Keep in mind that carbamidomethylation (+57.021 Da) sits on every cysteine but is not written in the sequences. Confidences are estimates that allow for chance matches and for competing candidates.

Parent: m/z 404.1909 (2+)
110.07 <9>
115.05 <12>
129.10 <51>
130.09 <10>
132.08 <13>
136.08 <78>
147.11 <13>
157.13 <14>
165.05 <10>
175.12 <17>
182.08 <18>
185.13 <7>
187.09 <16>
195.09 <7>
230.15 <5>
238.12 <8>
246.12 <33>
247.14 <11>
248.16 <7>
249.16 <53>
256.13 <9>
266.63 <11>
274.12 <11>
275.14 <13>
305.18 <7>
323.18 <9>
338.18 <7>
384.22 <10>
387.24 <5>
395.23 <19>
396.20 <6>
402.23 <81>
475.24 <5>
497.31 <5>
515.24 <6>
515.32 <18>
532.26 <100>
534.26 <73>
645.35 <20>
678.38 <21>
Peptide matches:
1. SWGQSSR, 75%
Measured neutral mass: 806.367 Da
Annotated peaks: 175.12 -> y(1), 534.26 -> y(5), 274.12 -> b(2), 246.12 -> a(2)

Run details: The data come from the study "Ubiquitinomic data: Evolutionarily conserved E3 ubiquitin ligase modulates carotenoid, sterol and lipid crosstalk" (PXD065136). The sample under study is from Phaffia rhodozyma. Experimental condition: strain: CBS 6938; genotype: wild type; material: cells; time: 12 h culture; extract: K-ε-GG ubiquitin remnant peptide enrichment. Digestion of the proteins employed trypsin. Run on Q Exactive HF-X, fragmented with HCD.